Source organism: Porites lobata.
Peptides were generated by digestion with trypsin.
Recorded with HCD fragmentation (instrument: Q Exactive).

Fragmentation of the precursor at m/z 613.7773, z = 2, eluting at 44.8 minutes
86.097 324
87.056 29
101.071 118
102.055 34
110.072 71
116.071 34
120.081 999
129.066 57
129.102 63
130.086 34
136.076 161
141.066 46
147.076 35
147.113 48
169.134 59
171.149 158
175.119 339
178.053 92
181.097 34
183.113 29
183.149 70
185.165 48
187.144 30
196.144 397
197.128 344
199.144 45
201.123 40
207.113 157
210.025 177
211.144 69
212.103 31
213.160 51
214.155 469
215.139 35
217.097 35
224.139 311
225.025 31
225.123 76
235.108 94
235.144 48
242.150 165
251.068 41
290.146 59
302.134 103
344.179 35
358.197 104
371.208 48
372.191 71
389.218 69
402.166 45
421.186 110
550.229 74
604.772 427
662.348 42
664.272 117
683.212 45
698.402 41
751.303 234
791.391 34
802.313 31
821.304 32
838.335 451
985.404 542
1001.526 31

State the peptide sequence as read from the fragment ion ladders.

The precursor appears at m/z 613.7773 with charge 2+; its neutral mass is 1225.540 Da.

The y series goes from the C-terminus, and its starting value is water plus a proton (19.018):
y1 175.119: +156.101 = R
y2 290.146: +115.027 = D
y3 421.186: +131.040 = M
y4 550.229: +129.043 = E
y5 664.272: +114.043 = N
y6 751.303: +87.031 = S
y7 838.335: +87.032 = S
y8 985.404: +147.069 = F
The gap from the last y ion to the whole peptide (MH+) is 241.14, which corresponds to a gap, perhaps L/I + Q

b series read N-terminus first; origin at a proton (1.007):
b2 242.150: +241.143 = a gap, perhaps L/I + Q
b3 389.218: +147.068 = F

So far the sequence reads [241.143 Da]FSSNEMDR, with masses in place of the unread parts.

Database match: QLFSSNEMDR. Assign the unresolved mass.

241.143 Da is QL, whose residues add up to 241.143.
Total: 1225.540 Da calculated, 1225.540 Da from the precursor.

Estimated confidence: near certain, 99%
Marked peaks: L/I immonium = 86.097, N immonium = 87.056, a1+ = 101.071, E immonium = 102.055, F immonium = 120.081, y1+ = 175.119, FS-CO internal = 207.113, a2+ = 214.155, FS-H2O internal = 217.097, b2-H2O+ = 224.139, b2-NH3+ = 225.123, FS internal = 235.108, b2+ = 242.150, y2+ = 290.146, b3-H2O+ = 371.208, b3-NH3+ = 372.191, b3+ = 389.218, y3+ = 421.186, y4+ = 550.229, prec-H2O++ = 604.772, y5+ = 664.272, y6+ = 751.303, y7-NH3+ = 821.304, y7+ = 838.335, y8+ = 985.404